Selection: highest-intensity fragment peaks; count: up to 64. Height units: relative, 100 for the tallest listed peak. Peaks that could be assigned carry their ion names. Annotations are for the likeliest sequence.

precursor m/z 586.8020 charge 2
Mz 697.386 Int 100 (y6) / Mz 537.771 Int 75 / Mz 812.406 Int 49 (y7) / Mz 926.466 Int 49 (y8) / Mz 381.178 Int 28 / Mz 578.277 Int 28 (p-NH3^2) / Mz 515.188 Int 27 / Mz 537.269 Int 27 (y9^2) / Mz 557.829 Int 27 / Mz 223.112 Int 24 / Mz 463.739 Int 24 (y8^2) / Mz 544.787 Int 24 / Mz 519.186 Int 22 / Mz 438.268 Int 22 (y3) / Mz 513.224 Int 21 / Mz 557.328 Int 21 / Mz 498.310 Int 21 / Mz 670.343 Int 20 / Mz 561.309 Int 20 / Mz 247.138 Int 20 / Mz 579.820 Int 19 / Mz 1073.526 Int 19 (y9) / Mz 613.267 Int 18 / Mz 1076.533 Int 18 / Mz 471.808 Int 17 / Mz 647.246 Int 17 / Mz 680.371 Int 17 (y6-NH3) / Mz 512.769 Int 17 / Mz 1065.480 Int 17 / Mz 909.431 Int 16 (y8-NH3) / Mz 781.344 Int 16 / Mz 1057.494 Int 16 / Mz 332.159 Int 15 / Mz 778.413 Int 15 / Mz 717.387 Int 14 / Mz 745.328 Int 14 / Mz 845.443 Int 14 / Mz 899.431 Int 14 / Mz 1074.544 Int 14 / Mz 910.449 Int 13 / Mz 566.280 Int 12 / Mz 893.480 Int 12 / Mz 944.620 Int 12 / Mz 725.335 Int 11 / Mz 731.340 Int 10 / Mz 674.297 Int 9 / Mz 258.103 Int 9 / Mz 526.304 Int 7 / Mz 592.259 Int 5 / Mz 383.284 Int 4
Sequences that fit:
- VFNDTASYKK (99%)
Mods: none
Molecular formula: C53H81N13O17
Theoretical neutral mass: 1171.5873 Da
Mass error: +1.8 ppm
Explained intensity: 33%
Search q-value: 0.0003
Protein match: Uncharacterized lipoprotein YddW, UPF0748 family (SAMN05444388_106142, A0A1M5Q0T9)
Species: Flavobacterium johnsoniae
Measured neutral mass: 1171.589 Da
Residues whose order the peaks leave open: T5-S7, Y8-K10

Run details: This one is from Flavobacterium johnsoniae. Sample conditions: medium: CYE medium. The enzyme used for digestion was trypsin. These spectra were measured on timsTOF Pro.